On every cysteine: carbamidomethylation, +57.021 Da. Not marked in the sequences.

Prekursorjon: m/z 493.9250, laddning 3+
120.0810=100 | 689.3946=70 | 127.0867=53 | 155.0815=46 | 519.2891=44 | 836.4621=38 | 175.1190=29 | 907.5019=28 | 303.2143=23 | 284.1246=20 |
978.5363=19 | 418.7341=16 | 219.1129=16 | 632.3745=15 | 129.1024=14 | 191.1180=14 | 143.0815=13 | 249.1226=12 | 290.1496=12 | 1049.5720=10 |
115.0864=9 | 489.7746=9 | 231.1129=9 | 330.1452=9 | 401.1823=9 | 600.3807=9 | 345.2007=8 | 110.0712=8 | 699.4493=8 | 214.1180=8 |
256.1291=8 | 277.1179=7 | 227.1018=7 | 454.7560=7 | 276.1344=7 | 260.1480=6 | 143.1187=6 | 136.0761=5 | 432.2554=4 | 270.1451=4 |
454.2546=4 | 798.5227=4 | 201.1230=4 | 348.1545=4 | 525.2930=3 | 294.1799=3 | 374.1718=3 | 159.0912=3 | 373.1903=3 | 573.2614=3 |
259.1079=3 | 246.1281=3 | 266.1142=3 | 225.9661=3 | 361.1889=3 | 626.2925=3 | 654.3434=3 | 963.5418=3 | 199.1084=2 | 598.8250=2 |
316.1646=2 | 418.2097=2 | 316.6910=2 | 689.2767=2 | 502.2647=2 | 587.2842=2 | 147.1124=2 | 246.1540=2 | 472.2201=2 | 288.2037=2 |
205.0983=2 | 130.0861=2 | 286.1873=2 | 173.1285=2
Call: GPEFAAAFGISEKR (99%)
Elemental formula: C67H102N18O20
Precursor error: +0.9 ppm
Explained intensity: 86%
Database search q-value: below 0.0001
Precursor neutral mass: 1478.753 Da
Order not shown by the fragments: G1-P2
Labelled peaks: imm. F at 120.08, y6 at 689.39, a2 at 127.09, b2 at 155.08, y4 at 519.29, y7 at 836.46, y1 at 175.12, y8 at 907.50, y2 at 303.21, b3 at 284.12, y9 at 978.54, y7(2+) at 418.73, internal FA at 219.11, y5 at 632.37, internal FA-28 at 191.12, internal AA at 143.08, internal EF-28 at 249.12, internal FAA at 290.15, y10 at 1049.57, internal AA-28 at 115.09, y9(2+) at 489.77, internal EFA-18 at 330.15, y6(2+) at 345.20, internal AAA at 214.12, a3 at 256.13, internal EF at 277.12, internal PE at 227.10, internal AFG at 276.13, y4(2+) at 260.15, y3 at 432.26, y8(2+) at 454.25, internal IS at 201.12, internal EFA at 348.15, y10(2+) at 525.29, internal PEF at 374.17, b6 at 573.26, internal EF-18 at 259.11, b3-18 at 266.11, internal FAAA at 361.19, b7-18 at 626.29, y12-18(2+) at 654.34, internal PE-28 at 199.11, y11(2+) at 598.83, y5(2+) at 316.69, y4-17 at 502.26, internal PEFAAA at 587.28, internal FG at 205.10, y2-17 at 286.19, internal IS-28 at 173.13

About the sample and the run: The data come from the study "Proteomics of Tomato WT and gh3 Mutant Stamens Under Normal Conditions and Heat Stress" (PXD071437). Origin (species): Solanum lycopersicum. The sample: strain: Micro-Tom; material: stamens from 10 mm floral buds. Proteolytic enzyme: trypsin. Instrument used: Q Exactive.